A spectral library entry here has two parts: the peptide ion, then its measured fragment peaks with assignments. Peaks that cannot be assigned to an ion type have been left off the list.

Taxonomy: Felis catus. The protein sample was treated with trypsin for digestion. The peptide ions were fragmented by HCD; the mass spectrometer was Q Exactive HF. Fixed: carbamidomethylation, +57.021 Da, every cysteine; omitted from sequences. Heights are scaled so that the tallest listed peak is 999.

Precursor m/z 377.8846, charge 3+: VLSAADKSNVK
60.045	53	imm. S
72.082	999	imm. V
84.082	195	imm. K-NH3
86.097	653	imm. L/I
87.056	20	imm. N
88.040	14	imm. D
115.087	42	int. AA-CO
129.102	430	y1-H2O
130.086	149	y1-NH3
131.082	257	int. SA-CO
131.091	14	y1-NH3 isotope
141.066	12	int. SA-H2O
143.082	15	int. AA
147.113	198	y1
159.077	154	int. SA
173.129	66	int. LS-CO
183.112	49	int. LS-H2O
185.165	214	a2
201.123	14	int. LS
202.082	20	int. SN
213.160	21	b2
230.113	15	int. SAA
244.129	21	int. DK
288.181	12	y5(2+)
345.693	12	y6(2+)
381.210	39	y7(2+)
416.732	43	y8(2+)
447.255	61	y4
460.249	44	y9(2+)
575.354	21	y5
690.372	11	y6
761.407	10	y7
P(correct): 99%